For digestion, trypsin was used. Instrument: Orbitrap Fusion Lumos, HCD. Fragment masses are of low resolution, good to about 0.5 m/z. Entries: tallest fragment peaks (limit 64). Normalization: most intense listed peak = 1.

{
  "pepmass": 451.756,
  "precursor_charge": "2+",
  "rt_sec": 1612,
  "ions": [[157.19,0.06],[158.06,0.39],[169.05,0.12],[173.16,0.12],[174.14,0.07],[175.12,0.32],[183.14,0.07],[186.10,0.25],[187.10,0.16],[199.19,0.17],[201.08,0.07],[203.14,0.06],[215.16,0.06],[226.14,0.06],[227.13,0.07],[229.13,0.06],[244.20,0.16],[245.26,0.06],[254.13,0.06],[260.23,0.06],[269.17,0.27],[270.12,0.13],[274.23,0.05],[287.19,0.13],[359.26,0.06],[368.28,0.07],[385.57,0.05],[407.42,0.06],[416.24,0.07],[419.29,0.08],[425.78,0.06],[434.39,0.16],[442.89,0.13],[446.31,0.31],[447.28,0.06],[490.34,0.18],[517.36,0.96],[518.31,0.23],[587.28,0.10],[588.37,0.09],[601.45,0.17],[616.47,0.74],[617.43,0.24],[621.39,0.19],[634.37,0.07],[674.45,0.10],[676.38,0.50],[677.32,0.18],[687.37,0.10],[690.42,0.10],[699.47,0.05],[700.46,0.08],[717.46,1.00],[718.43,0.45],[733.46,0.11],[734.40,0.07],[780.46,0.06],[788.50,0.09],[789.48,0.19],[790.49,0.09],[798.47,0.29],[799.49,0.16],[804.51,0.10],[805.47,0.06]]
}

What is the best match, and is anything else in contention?
NATVASLAR
Match probability: 99%
Also possible: nothing close

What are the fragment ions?
y7 717.46, y5 517.36, y6 616.47, y7 13C 718.43, a2 158.06, y1 175.12, y4 446.31, b3-H2O 269.17, b2 186.10, y6 13C 617.43, y5 13C 518.31, parent-H2O^2 442.89, b3 287.19, b2-NH3 169.05, y8 788.50, b4-H2O 368.28, y3 359.26, y4 13C 447.28, y1-H2O 157.19, y2-NH3 229.13, y7-H2O 699.47

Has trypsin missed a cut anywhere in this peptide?
It has none.